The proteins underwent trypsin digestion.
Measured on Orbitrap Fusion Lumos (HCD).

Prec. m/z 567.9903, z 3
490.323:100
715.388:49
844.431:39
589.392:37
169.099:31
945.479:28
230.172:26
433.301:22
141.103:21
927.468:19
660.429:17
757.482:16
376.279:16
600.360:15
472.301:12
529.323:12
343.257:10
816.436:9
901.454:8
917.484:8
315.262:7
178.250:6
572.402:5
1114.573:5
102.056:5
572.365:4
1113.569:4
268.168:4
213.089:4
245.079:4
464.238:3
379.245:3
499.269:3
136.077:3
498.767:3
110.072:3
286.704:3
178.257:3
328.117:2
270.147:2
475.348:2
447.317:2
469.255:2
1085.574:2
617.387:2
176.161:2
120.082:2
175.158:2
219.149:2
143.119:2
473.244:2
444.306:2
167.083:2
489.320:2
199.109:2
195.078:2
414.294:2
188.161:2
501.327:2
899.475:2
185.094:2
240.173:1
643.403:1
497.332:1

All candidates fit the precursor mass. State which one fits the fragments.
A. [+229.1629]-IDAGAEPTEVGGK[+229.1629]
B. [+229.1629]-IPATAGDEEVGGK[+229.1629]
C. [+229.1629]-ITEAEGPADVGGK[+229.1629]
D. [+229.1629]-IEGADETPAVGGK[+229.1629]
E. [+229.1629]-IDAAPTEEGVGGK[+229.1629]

Option D: [+229.1629]-IEGADETPAVGGK[+229.1629]. b and y ions matched: 7 for A, 6 for B, 7 for C, 15 for D and 8 for E.

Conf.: 0.99
Peaks accounted for: 376.279 is y1, 433.301 is y2, 490.323 is y3, 589.392 is y4, 660.429 is y5, 757.482 is y6, 379.245 is y6²⁺, 343.257 is b1, 472.301 is b2, 529.323 is b3, 600.360 is b4, 715.388 is b5, 844.431 is b6, 945.479 is b7, 1113.569 is b9, 572.365 is y4-NH3, 643.403 is y5-NH3, 1085.574 is y9-NH3, 927.468 is b7-H2O, 315.262 is a1, 444.306 is a2, 501.327 is a3, 816.436 is a6, 917.484 is a7, 141.103 is internal-PA-CO, 169.099 is internal-PA, 199.109 is internal-TP, 245.079 is internal-DE, 268.168 is internal-PAV, 270.147 is internal-TPA, 102.056 is Imm-E, 230.172 is cleaved tag, 1114.573 is b9 iso1